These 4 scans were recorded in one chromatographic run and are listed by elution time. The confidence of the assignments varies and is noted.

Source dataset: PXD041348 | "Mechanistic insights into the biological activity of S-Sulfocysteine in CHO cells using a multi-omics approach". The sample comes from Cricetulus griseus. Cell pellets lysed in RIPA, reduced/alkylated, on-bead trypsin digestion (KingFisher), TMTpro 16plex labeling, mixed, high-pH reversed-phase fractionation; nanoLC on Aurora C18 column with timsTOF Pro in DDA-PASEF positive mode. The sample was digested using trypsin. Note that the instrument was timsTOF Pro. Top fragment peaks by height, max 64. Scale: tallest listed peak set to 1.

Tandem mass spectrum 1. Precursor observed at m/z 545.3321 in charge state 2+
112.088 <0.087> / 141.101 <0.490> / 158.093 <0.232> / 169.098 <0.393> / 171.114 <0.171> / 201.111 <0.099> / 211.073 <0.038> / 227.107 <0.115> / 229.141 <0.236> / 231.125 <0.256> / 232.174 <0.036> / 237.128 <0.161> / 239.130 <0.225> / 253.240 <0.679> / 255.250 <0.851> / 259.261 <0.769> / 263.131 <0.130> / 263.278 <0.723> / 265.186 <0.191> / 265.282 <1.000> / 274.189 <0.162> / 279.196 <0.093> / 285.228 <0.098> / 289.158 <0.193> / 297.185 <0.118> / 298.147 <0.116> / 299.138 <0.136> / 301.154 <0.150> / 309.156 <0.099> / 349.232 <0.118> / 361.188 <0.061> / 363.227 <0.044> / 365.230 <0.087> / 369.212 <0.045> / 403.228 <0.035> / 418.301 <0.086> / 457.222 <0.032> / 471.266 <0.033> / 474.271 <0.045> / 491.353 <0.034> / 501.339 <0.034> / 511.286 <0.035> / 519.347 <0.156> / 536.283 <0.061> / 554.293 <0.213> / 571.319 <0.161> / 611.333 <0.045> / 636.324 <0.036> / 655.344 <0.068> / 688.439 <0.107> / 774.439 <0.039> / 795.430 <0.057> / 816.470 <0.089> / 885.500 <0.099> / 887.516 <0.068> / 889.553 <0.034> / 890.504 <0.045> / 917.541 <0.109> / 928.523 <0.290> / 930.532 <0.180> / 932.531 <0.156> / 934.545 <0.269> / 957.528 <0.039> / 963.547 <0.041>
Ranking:
* (tmtpro)-LTPAEVR [90%]
Theoretical neutral mass: 1088.6514 Da | Explained intensity: 13% | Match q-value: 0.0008 | Taxon: Cricetulus griseus | Order not shown by the fragments: V6-R7
Fragment annotation: 112.088 immonium R-NH3, 158.093 y1-NH3, 274.189 y2, 403.228 y3, 418.301 b1, 474.271 y4, 491.353 a2, 501.339 b2-H2O, 519.347 b2, 554.293 y5-NH3, 571.319 y5, 655.344 y6-NH3, 816.470 b5

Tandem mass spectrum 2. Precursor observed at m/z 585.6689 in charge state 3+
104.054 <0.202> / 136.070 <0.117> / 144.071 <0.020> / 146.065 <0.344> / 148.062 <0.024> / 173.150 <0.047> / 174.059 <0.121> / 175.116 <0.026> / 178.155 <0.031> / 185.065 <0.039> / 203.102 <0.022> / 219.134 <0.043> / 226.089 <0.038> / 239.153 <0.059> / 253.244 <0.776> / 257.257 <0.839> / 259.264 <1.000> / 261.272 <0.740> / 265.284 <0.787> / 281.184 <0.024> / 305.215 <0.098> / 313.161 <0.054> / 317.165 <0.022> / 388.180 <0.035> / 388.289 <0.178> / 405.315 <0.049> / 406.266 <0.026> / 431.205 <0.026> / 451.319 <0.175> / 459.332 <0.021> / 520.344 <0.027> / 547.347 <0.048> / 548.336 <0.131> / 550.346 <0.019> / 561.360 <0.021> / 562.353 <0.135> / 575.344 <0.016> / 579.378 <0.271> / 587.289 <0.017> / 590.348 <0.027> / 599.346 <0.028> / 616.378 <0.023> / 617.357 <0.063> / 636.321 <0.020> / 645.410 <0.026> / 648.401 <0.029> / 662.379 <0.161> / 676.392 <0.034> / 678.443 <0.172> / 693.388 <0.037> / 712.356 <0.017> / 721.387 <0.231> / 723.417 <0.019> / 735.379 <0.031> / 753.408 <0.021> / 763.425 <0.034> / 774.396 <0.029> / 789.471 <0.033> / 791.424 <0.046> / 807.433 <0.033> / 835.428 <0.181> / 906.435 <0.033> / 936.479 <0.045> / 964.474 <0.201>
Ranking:
* (ac)-MDK(tmtpro)NELVQK(tmtpro) [99%]
Theoretical neutral mass: 1753.9894 Da | Explained intensity: 30% | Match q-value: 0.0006 | Taxon: Cricetulus griseus | Order not shown by the fragments: D2-K3
Fragment annotation: 104.054 immonium M, 146.065 a1, 174.059 b1, 305.215 cleaved tag, 451.319 y1, 562.353 y2-NH3, 579.378 y2, 662.379 internal DK(tmtpro)N, 676.392 internal K(tmtpro)NE, 678.443 y3, 693.388 a3, 721.387 b3, 791.424 internal DK(tmtpro)NE, 807.433 a4, 835.428 b4, 936.479 a5, 964.474 b5

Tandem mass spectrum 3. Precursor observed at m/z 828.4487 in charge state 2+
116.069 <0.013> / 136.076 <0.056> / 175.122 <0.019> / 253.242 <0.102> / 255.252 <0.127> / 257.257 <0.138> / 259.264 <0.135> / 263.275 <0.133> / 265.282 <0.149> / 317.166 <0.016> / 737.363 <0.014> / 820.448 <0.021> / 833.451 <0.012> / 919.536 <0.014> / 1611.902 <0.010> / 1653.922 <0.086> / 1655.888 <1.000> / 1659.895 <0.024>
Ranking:
* (tmtpro)-TSEDLYLQLNR [60%]
Fragment annotation: 136.076 immonium Y, 175.122 y1, 737.363 b4, 919.536 y7, 1655.888 prec

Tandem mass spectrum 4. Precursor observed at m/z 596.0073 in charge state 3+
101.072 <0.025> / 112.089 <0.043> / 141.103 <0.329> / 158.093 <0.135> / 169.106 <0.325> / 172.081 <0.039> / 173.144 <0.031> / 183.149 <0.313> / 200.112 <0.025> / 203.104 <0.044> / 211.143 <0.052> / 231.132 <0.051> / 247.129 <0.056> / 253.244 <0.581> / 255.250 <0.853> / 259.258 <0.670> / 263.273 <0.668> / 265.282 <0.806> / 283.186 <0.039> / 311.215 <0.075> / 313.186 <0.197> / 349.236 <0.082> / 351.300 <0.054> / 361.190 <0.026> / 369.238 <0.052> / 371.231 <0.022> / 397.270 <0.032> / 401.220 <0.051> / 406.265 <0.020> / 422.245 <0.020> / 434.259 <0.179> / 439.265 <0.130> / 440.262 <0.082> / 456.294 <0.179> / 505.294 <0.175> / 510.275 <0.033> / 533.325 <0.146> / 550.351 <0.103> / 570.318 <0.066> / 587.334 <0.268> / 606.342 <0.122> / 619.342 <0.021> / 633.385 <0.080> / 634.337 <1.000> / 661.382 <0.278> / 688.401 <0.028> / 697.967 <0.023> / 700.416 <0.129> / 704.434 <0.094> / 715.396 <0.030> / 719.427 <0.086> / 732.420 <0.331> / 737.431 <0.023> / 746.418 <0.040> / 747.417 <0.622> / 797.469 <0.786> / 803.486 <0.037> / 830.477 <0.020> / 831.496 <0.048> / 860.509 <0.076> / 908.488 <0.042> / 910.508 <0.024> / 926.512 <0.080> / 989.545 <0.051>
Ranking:
* (tmtpro)-EAELLEPLMPAIR [99%]
Theoretical neutral mass: 1785.0031 Da | Explained intensity: 37% | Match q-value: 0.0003 | Order not shown by the fragments: P10-R13
Fragment annotation: 158.093 y1-NH3, 406.265 a1, 434.259 b1, 439.265 y4-NH3, 456.294 y4, 505.294 b2, 510.275 internal PLMPA, 587.334 y5, 606.342 a3, 634.337 b3, 700.416 y6, 719.427 a4, 747.417 b4, 797.469 y7, 860.509 b5, 926.512 y8, 989.545 b6